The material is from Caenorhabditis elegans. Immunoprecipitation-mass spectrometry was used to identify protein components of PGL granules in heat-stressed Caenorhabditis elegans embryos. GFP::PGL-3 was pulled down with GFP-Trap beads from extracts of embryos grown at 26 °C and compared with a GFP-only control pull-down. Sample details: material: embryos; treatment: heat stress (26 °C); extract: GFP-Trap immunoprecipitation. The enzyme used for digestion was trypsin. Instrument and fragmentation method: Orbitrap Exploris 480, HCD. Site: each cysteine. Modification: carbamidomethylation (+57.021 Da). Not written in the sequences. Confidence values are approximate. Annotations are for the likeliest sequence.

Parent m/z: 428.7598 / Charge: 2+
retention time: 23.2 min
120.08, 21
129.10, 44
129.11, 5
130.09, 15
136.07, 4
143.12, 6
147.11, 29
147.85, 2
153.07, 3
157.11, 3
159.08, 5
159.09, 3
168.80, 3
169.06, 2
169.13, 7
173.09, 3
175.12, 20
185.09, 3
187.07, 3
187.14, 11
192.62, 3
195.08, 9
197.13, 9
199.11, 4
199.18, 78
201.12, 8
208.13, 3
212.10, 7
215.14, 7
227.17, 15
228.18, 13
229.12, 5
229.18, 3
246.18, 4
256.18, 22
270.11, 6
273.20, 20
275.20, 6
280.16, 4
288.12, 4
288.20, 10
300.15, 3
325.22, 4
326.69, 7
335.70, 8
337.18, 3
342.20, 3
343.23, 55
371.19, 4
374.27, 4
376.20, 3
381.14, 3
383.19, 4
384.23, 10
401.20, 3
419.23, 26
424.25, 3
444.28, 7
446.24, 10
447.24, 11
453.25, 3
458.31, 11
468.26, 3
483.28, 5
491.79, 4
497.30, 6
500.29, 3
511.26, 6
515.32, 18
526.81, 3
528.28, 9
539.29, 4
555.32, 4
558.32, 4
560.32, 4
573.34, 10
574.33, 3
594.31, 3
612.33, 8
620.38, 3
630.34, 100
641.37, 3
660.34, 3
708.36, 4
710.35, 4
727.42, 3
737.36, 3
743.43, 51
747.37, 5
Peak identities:
147.11: y1 +K
246.18: y2 +V
343.23: y3 +P
444.28: y4 +T
515.32: y5 +A
630.34: y6 +D
743.43: y7 +L
227.17: b2 +IL
342.20: b3 +D
129.10: y1-H2O
130.09: y1-NH3
325.22: y3-H2O
497.30: y5-H2O
612.33: y6-H2O
199.18: a2
159.08: internal-DA-CO
169.13: internal-PV-CO
173.09: internal-AT
187.07: internal-DA
197.13: internal-PV
199.11: internal-TP
201.12: internal-LD-CO
229.12: internal-LD
270.11: internal-DAT-H2O
288.12: internal-DAT
300.15: internal-LDA
Suggested sequence: ILDATPVK
Match confidence: 99%
Formula: C39H69N9O12 | Error: -1.8 ppm | Intensity explained: 55% | Bond coverage: 7 of 7 | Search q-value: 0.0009 | Species: Caenorhabditis elegans | Stretches of unproven order: none